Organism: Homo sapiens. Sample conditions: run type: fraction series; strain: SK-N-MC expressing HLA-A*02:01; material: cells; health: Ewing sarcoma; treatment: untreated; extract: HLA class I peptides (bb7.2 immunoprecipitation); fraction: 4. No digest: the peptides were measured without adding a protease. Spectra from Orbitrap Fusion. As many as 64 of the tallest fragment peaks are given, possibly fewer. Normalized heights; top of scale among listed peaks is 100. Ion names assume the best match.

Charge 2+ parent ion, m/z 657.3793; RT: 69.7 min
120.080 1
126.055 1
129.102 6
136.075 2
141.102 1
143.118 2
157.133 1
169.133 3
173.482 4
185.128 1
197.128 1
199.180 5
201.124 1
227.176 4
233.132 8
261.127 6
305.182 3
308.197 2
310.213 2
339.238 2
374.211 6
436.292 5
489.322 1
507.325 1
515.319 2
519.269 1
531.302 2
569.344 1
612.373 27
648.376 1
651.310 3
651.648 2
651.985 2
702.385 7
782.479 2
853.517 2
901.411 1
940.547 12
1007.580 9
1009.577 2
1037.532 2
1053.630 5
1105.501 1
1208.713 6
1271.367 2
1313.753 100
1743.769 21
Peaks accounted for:
y3 +KAS 305.182
y5 +PL 515.319
y6 +P 612.373
y8 +GL 782.479
y9 +A 853.517
y10 +S 940.547
y11 +I 1053.630
b2 +M(ox)L 261.127
b3 +I 374.211
b7 702.385
b10 +PPL 1009.577
b11²⁺ +K 569.344
b12 +A 1208.713
b2-CH4SO 197.128
b3-CH4SO 310.213
a2 233.132
p-H2O²⁺ 648.376
p 1313.753
int LPP 308.197
int PLK 339.238
int PPLK 436.292
Best candidate: M(ox)LISAGLPPLKAS
Posterior probability: 0.99
Modifications: oxidation on M1 | Chemical formula: C59H104N14O17S | Calculated mass: 1312.7425 Da | Error: +1.2 ppm | Intensity explained: 72% | Bond coverage: 9 of 12 | Protein: ATP-dependent RNA helicase DHX15 (DHX15, O43143) | Taxon: Homo sapiens | Measured neutral mass: 1312.744 Da | Stretches of unproven order: M1-L2, G6-L7, P9-L10